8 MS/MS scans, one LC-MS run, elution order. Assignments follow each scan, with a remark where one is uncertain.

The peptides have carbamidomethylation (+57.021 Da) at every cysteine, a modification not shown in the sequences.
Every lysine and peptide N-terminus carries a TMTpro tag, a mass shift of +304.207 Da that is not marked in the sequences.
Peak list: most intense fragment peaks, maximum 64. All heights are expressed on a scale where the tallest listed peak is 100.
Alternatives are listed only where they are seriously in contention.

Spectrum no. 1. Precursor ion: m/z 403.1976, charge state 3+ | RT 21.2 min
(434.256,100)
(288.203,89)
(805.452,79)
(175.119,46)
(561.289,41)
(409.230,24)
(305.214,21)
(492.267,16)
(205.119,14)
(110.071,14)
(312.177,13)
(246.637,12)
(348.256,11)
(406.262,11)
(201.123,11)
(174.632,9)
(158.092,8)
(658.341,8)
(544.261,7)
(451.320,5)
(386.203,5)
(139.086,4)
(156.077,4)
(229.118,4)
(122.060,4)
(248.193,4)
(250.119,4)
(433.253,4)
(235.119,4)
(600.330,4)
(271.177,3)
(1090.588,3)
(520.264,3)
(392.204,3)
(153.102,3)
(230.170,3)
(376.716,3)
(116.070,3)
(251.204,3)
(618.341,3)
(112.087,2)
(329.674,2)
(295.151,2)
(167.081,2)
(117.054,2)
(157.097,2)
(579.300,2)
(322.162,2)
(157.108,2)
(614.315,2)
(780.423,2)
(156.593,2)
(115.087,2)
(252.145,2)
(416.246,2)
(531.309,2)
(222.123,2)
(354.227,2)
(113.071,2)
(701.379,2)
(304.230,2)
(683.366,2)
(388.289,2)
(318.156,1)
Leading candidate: EPST(+79.97)PHR
Chance of being right: 99%
Not ruled out: -
Fragment matches:
| m/z | ion |
|---|---|
| 110.07 | H immonium |
| 112.09 | R-NH3 immonium |
| 156.59 | y2++ |
| 157.11 | y1-H2O |
| 158.09 | y1-NH3 |
| 175.12 | y1 |
| 205.12 | y3++ |
| 235.12 | int(PH) |
| 246.64 | y4-H3PO4++ |
| 295.15 | y2-NH3 |
| 305.21 | tag ion |
| 312.18 | y2 |
| 392.20 | y3-NH3 |
| 406.26 | a1 |
| 409.23 | y3 |
| 434.26 | b1 |
| 492.27 | y4-H3PO4 |
| 531.31 | b2 |
| 579.30 | y5-H3PO4 |
| 600.33 | b3-H2O |
| 618.34 | b3 |
| 701.38 | b4-H3PO4 |

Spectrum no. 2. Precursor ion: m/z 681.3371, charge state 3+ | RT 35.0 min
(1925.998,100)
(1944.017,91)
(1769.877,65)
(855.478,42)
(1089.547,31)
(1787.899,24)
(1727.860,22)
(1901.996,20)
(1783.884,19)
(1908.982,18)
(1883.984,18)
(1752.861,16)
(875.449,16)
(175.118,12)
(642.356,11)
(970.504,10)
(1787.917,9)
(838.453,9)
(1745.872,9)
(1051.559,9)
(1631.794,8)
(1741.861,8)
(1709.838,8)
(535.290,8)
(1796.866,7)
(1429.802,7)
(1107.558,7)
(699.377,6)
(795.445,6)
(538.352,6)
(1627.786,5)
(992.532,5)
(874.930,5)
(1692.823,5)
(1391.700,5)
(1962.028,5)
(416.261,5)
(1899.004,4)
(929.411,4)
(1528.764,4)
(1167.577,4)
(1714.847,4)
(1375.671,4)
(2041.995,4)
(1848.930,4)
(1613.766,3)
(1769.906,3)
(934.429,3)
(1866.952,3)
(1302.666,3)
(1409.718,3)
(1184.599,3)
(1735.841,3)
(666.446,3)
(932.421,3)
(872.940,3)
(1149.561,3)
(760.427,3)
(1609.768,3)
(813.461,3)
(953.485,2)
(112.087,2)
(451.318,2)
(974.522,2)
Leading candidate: TES(+79.97)RDVDGRPEIQR
Chance of being right: 50%
Not ruled out: T(+79.97)ESRDVDGRPEIQR, 50%
Positional isomers that this scan does not fully resolve.
Fragment matches under the best match:
| m/z | ion |
|---|---|
| 112.09 | R-NH3 immonium |
| 175.12 | y1 |
| 416.26 | y3 |
| 535.29 | y9++ |
| 642.36 | y5 |
| 760.43 | b4-H3PO4 |
| 838.45 | y7-NH3 |
| 855.48 | y7 |
| 875.45 | b5-H3PO4 |
| 953.49 | y8-NH3 |
| 970.50 | y8 |
| 974.52 | b6-H3PO4 |
| 1051.56 | y9-H2O |
| 1089.55 | b7-H3PO4 |
| 1167.58 | y10-NH3 |
| 1184.60 | y10 |
| 1302.67 | b9-H3PO4 |
| 1409.72 | y12-H3PO4 |
| 1528.76 | b11-H3PO4 |
| 1769.91 | b13-H3PO4 |
| 2042.00 | parent |

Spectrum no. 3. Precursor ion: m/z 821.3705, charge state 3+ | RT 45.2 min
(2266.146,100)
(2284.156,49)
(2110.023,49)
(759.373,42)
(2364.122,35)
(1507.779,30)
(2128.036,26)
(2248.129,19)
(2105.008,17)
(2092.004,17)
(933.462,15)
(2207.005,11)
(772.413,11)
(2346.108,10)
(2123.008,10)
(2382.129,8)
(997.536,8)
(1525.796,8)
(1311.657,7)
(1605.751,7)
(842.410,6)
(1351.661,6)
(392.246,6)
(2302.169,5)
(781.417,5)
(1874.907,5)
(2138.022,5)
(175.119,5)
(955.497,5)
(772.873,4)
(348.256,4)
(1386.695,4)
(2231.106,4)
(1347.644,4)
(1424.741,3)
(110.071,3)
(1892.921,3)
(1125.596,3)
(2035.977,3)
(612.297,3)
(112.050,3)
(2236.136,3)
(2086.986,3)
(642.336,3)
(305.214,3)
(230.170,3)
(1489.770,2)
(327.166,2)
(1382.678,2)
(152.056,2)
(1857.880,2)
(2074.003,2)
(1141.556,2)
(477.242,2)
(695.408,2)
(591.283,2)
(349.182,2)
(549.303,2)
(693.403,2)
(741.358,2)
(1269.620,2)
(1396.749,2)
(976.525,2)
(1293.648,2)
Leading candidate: SPPREGS(+79.97)QGELT(+79.97)PANSQSR
Chance of being right: 75%
Not ruled out: S(+79.97)PPREGSQGELT(+79.97)PANSQSR, 25%
Positional isomers that this scan does not fully resolve.
Fragment matches under the best match:
| m/z | ion |
|---|---|
| 175.12 | y1 |
| 305.21 | tag ion |
| 392.25 | b1 |
| 477.24 | y4 |
| 591.28 | y5 |
| 741.36 | y7-H2O |
| 759.37 | y7 |
| 842.41 | y8-H3PO4 |
| 955.50 | y9-H3PO4 |
| 997.54 | b7-H3PO4 |
| 1125.60 | b8-H3PO4 |
| 1141.56 | y11-H3PO4 |
| 1269.62 | y12-H3PO4 |
| 1311.66 | b10-H3PO4 |
| 1424.74 | b11-H3PO4 |
| 1605.75 | b12-H3PO4 |

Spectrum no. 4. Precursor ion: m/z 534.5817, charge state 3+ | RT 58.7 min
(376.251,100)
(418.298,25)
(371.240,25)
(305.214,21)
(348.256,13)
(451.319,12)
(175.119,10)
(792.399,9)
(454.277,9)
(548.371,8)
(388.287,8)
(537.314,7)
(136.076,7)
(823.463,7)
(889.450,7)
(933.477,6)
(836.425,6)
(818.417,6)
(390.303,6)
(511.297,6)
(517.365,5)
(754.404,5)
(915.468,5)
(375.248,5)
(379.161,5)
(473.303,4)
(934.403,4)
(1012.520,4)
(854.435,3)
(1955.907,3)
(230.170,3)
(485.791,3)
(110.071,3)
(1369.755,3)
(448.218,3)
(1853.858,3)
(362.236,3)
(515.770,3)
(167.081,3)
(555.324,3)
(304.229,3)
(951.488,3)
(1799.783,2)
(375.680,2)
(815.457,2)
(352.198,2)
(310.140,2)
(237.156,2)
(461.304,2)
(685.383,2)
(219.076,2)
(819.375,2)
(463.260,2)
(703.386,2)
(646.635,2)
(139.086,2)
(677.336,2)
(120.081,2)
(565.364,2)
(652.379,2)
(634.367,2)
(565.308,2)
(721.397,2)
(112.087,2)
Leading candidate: APPDS(+79.97)PTT(+79.97)PVR
Chance of being right: 95%
Not ruled out: -
Fragment matches:
| m/z | ion |
|---|---|
| 112.09 | R-NH3 immonium |
| 175.12 | y1 |
| 305.21 | tag ion |
| 310.14 | int(PPD) |
| 348.26 | a1 |
| 371.24 | y3 |
| 375.68 | y6++ |
| 376.25 | b1 |
| 454.28 | y4-H3PO4 |
| 473.30 | b2 |
| 555.32 | y5-H3PO4 |
| 652.38 | y6-H3PO4 |
| 685.38 | b4 |
| 754.40 | b5-H3PO4 |
| 819.38 | y7-H3PO4 |
| 934.40 | y8-H3PO4 |

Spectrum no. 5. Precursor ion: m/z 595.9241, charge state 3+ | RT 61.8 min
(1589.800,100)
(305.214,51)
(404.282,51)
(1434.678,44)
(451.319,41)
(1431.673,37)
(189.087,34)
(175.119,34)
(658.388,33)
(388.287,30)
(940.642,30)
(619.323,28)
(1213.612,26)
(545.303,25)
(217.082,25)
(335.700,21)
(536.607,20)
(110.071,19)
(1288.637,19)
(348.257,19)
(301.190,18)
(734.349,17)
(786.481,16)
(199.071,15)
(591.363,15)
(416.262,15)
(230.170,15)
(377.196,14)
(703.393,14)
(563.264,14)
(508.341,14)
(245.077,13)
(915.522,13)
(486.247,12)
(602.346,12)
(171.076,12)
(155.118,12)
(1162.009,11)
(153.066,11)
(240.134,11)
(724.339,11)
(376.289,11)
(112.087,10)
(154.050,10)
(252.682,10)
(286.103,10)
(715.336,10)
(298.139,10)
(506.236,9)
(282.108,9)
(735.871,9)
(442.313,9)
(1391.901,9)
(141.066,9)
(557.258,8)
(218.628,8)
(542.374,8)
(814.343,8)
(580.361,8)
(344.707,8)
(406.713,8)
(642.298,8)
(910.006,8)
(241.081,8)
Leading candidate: RAS(+79.97)S(+79.97)ADDIEAMR
Chance of being right: 90%
Not ruled out: -
Fragment matches:
| m/z | ion |
|---|---|
| 112.09 | R-NH3 immonium |
| 175.12 | y1 |
| 301.19 | b3-H3PO4++ |
| 305.21 | tag ion |
| 377.20 | y3 |
| 506.24 | y4 |
| 563.26 | parent-H3PO4+++ |
| 619.32 | y5 |
| 734.35 | y6 |

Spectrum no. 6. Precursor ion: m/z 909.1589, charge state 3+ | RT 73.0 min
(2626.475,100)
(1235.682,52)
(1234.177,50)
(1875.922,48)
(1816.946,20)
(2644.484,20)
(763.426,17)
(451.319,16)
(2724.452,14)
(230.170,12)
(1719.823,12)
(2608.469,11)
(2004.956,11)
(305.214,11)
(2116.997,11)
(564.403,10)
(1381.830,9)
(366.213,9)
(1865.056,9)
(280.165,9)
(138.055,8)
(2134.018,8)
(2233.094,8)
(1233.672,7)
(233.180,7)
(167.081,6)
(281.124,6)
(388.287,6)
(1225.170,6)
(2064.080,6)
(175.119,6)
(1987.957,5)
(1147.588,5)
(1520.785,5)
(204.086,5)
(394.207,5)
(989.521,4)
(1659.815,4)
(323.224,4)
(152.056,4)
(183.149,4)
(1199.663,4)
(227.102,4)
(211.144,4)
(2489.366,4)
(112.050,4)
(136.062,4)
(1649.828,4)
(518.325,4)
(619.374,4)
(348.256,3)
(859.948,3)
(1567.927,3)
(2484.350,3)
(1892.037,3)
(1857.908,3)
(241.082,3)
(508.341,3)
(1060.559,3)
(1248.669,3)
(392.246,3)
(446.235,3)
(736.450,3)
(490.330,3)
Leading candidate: GGVTGSPEASVSGS(+79.97)KGDLK
Chance of being right: 50%
Not ruled out: GGVTGSPEASVS(+79.97)GSKGDLK, 45%
Positional isomers that this scan does not fully resolve.
Fragment matches under the best match:
| m/z | ion |
|---|---|
| 305.21 | tag ion |
| 451.32 | y1 |
| 490.33 | a3 |
| 518.33 | b3 |
| 564.40 | y2 |
| 619.37 | b4 |
| 736.45 | y4 |
| 763.43 | b6 |
| 989.52 | b8 |
| 1060.56 | b9 |
| 1147.59 | b10 |
| 1381.83 | y8-H3PO4 |
| 1567.93 | y10-H3PO4 |
| 1865.06 | y13-H3PO4 |
| 1892.04 | b15-H3PO4 |
| 2064.08 | b17-H3PO4 |

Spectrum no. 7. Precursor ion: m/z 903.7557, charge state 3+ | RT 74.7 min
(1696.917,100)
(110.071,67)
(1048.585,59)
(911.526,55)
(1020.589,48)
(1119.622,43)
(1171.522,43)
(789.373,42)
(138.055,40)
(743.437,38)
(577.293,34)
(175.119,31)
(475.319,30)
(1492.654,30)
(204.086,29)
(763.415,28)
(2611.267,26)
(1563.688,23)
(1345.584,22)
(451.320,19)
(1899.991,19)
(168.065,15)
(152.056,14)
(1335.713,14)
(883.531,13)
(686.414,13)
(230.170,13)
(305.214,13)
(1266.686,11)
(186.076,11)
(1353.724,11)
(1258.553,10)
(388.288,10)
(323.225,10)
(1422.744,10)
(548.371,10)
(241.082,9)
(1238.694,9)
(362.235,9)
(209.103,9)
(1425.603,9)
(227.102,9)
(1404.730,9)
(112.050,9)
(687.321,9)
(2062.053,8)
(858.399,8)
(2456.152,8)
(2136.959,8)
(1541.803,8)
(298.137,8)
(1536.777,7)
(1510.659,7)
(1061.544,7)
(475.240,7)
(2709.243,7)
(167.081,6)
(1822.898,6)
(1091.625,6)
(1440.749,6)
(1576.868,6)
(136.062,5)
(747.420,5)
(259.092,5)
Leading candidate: GLPNGPAHAFSSPSES(+79.97)PDSTVDR
Chance of being right: 95%
Not ruled out: -
Fragment matches:
| m/z | ion |
|---|---|
| 110.07 | H immonium |
| 175.12 | y1 |
| 209.10 | int(AH) |
| 305.21 | tag ion |
| 362.24 | b1 |
| 475.32 | b2 |
| 577.29 | y5 |
| 686.41 | b4 |
| 743.44 | b5 |
| 789.37 | y7 |
| 858.40 | y8-H3PO4 |
| 883.53 | a7 |
| 911.53 | b7 |
| 1020.59 | a8 |
| 1048.59 | b8 |
| 1091.63 | a9 |
| 1119.62 | b9 |
| 1171.52 | y11-H3PO4 |
| 1238.69 | a10 |
| 1258.55 | y12-H3PO4 |
| 1266.69 | b10 |
| 1335.71 | b11-H2O |
| 1345.58 | y13-H3PO4 |
| 1353.72 | b11 |
| 1422.74 | b12-H2O |
| 1440.75 | b12 |
| 1492.65 | y14-H3PO4 |
| 1563.69 | y15-H3PO4 |
| 1822.90 | b16-H3PO4 |
| 2136.96 | y21-H3PO4 |
| 2709.24 | parent |

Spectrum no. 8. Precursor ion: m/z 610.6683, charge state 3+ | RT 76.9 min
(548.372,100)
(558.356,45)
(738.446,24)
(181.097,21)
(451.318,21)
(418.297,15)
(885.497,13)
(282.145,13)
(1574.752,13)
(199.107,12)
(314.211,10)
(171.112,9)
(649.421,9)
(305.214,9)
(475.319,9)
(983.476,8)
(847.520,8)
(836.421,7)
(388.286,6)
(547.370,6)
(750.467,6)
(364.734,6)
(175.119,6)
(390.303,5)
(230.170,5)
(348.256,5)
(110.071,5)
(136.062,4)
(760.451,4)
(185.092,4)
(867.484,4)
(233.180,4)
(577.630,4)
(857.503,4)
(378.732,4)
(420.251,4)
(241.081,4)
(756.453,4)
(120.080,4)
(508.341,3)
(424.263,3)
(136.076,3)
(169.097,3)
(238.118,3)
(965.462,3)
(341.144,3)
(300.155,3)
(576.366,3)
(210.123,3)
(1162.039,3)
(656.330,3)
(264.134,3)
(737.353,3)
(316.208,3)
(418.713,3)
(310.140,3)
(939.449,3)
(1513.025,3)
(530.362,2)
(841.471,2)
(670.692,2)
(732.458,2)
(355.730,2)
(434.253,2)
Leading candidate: LGT(+79.97)PTEPTTPK
Chance of being right: 98%
Not ruled out: -
Fragment matches:
| m/z | ion |
|---|---|
| 171.11 | int(PT-CO) |
| 181.10 | int(PT-H2O) |
| 199.11 | int(PT) |
| 282.15 | int(PTT-H2O) |
| 300.16 | int(PTT) |
| 305.21 | tag ion |
| 316.21 | y3-H2O++ |
| 390.30 | a1 |
| 418.30 | b1 |
| 424.26 | y5++ |
| 451.32 | y1 |
| 475.32 | b2 |
| 530.36 | y2-H2O |
| 548.37 | y2 |
| 558.36 | b3-H3PO4 |
| 649.42 | y3 |
| 656.33 | b3 |
| 732.46 | y4-H2O |
| 750.47 | y4 |
| 756.45 | b5-H3PO4 |
| 836.42 | b5-H2O |
| 847.52 | y5 |
| 885.50 | b6-H3PO4 |
| 965.46 | b6-H2O |
| 983.48 | b6 |

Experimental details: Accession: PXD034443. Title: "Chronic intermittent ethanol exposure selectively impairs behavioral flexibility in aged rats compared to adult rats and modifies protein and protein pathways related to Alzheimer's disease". In terms of species, the sample is from Rattus norvegicus. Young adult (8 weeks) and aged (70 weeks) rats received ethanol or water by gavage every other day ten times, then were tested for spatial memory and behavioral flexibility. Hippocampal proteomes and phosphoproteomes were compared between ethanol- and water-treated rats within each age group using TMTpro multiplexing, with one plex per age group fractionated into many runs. The sample: material: hippocampus; time: aged (70 weeks old at start); extract: phosphopeptide enrichment; tmt mix: ethanol gavage and water gavage rats; fraction: 11. Digestion: trypsin. Spectrometer: Q Exactive HF.